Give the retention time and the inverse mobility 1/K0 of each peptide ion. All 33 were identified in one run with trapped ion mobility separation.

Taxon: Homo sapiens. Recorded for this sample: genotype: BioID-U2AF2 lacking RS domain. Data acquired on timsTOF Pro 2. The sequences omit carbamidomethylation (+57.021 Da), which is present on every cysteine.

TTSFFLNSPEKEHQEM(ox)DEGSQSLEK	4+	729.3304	53.5	0.990
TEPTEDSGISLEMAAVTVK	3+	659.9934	76.7	0.945
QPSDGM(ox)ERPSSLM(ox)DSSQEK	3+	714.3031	27.8	0.885
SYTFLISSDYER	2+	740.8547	70.9	1.038
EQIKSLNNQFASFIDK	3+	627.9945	69.9	0.860
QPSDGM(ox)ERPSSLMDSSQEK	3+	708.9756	36.8	0.930
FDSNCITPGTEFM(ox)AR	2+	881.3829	60.3	1.091
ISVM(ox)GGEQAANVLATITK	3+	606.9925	78.7	0.912
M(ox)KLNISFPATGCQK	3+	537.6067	55.1	0.887
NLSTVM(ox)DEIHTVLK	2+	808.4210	70.0	1.121
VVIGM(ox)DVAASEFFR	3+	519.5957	78.4	0.824
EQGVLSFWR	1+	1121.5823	75.0	1.417
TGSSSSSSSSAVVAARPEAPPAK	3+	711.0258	35.4	1.008
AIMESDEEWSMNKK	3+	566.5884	49.6	0.876
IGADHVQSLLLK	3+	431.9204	58.4	0.826
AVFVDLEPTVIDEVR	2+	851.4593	87.9	1.108
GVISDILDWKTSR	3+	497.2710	78.4	0.829
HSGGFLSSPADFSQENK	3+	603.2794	55.7	0.925
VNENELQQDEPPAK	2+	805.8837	39.3	1.044
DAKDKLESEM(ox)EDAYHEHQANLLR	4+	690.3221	49.8	0.952
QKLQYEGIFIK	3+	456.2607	59.6	0.850
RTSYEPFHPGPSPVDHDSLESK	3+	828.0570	47.0	0.977
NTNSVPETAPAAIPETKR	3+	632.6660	44.7	0.989
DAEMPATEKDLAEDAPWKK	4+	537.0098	60.2	0.890
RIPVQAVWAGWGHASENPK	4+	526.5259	62.1	0.852
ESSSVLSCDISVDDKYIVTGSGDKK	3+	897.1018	63.7	1.127
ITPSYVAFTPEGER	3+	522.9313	63.3	0.856
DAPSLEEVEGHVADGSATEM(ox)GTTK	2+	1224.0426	60.6	1.329
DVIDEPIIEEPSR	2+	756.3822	67.7	1.030
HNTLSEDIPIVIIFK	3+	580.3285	91.0	0.896
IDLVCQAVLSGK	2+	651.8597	67.4	0.979
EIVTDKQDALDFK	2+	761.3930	54.3	1.065
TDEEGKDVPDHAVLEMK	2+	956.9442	46.8	1.139